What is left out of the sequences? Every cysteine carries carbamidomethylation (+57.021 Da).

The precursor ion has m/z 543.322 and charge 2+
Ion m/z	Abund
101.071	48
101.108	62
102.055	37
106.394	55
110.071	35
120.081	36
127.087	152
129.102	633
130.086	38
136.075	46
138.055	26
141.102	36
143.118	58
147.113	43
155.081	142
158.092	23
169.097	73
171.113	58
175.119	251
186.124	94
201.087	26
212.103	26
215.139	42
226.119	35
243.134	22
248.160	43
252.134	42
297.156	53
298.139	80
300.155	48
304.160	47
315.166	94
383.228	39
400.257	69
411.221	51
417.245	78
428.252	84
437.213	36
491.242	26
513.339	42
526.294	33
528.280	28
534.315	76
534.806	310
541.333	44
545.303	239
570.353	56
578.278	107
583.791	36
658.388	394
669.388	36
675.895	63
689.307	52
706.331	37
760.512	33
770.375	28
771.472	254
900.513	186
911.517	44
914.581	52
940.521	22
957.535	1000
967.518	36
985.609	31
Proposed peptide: KGEIIQLER 99%
PTMs: none; Chemical formula: C47H84N14O15; Theoretical neutral mass: 1084.6241 Da; Matched intensity: 64%; Cleavages seen: 8 of 8; Order not fixed by the main ion series: none
Fragment annotation: imm(Q) at 101.071, a1 at 101.108, imm(E) at 102.055, y1-NH3 at 158.092, b2-NH3 at 169.097, y1 at 175.119, b2 at 186.124, EI-CO internal at 215.139, EI internal at 243.134, b3-H2O at 297.156, b3-NH3 at 298.139, GEI internal at 300.155, y2 at 304.160, b3 at 315.166, b7-NH3++ at 383.228, a4 at 400.257, b4-NH3 at 411.221, y3 at 417.245, b4 at 428.252, a5 at 513.339, y4-NH3 at 528.280, precursor-H2O++ at 534.315, precursor-NH3++ at 534.806, b5 at 541.333, y4 at 545.303, y5 at 658.388, b6 at 669.388, y6 at 771.472, y7 at 900.513, b8 at 911.517, y8 at 957.535

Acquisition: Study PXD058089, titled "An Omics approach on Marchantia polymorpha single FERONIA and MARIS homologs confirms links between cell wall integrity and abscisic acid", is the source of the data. The analysed material came from Marchantia polymorpha. Conditions of this sample: run type: fraction series; material: thallus with rhizoids; pooled conditions: Tak-1, Tak-2, Mpfer-1, Mpmri-1; extract: strong cation exchange fractionation; fraction: SCX fraction 8. The protease here was trypsin. Measured on Q Exactive Plus (HCD).